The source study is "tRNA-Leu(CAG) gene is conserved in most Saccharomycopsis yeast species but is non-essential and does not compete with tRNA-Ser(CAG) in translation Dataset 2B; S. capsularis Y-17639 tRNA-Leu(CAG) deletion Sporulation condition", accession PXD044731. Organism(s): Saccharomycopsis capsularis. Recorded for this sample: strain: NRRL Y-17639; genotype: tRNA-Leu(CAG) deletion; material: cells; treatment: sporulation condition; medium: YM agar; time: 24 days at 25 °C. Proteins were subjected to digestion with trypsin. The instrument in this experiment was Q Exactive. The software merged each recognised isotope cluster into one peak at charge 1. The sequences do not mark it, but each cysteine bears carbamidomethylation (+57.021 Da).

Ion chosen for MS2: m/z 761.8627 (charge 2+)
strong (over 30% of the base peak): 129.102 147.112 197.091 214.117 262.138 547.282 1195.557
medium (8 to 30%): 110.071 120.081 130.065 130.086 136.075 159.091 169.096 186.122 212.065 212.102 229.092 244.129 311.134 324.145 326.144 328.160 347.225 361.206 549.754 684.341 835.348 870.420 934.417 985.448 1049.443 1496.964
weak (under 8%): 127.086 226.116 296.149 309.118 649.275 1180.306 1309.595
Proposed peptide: VNNPNNWHWVDK
Certainty: confident, 99%
Chemical formula: C69H95N21O19 | Calculated monoisotopic mass: 1521.7113 Da | Precursor mass error: -0.3 ppm | Share of listed intensity explained: 81% | Bonds covered: 9 of 11 | Neutral mass: 1521.711 Da | Termini: one end was not made by the enzyme | Stretches of unproven order: V1-N2
Interpreted peaks:
| m/z | ion |
|---|---|
| 147.112 | y(1) |
| 262.138 | y(2) |
| 361.206 | y(3) |
| 547.282 | y(4) |
| 684.341 | y(5) |
| 870.420 | y(6) |
| 549.754 | y(8)^2+ |
| 1195.557 | y(9) |
| 1309.595 | y(10) |
| 214.117 | b(2) |
| 328.160 | b(3) |
| 129.102 | y(1)-H2O |
| 130.086 | y(1)-NH3 |
| 244.129 | y(2)-H2O |
| 197.091 | b(2)-NH3 |
| 311.134 | b(3)-NH3 |
| 186.122 | a(2) |
| 212.102 | int(NP) |
| 229.092 | int(NN) |
| 296.149 | int(WH-CO) |
| 324.145 | int(WH) |
| 326.144 | int(NNP) |
| 649.275 | int(PNNWH) |
| 110.071 | immonium H |
| 159.091 | immonium W |